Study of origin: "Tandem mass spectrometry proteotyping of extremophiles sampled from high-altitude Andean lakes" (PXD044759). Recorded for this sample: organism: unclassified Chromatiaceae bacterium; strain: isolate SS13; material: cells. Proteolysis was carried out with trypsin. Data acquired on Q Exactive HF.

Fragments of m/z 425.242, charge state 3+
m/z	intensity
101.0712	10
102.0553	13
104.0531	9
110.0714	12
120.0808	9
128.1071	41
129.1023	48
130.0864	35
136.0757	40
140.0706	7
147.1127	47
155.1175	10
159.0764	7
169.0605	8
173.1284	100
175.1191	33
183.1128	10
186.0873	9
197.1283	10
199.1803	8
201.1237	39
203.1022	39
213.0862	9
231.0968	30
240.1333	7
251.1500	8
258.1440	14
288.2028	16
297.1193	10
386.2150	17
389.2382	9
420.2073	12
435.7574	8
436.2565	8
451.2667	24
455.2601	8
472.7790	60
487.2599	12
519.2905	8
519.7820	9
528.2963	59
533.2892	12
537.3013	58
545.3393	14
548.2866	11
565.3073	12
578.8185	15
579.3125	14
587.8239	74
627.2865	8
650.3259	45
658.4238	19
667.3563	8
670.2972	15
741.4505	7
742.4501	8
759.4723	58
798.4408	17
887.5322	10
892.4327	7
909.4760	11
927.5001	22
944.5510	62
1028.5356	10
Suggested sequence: VTEGQTIRLEK, 0.50; or VTEGQTLRLEK, 0.50
Mass alone cannot separate the I and L versions.
Measured neutral mass: 1272.704 Da
Peak assignments, assuming the first:
- immonium Q, 101.0712
- immonium E, 102.0553
- y1-H2O+, 129.1023
- y1-NH3+, 130.0864
- y1+, 147.1127
- a2+, 173.1284
- b2-H2O+, 183.1128
- GQ internal, 186.0873
- b2+, 201.1237
- TE-CO internal, 203.1022
- TE-H2O internal, 213.0862
- TE internal, 231.0968
- y2-H2O+, 258.1440
- y3+, 389.2382
- y7-NH3++, 435.7574
- y7-NH3++ isotope, 436.2565
- y8++, 472.7790
- y9-H2O++, 528.2963
- y9++, 537.3013
- y4+, 545.3393
- y10-H2O++, 578.8185
- y10-NH3++, 579.3125
- y10++, 587.8239
- y5+, 658.4238
- y6-NH3+, 742.4501
- y6+, 759.4723
- y7+, 887.5322
- y8+, 944.5510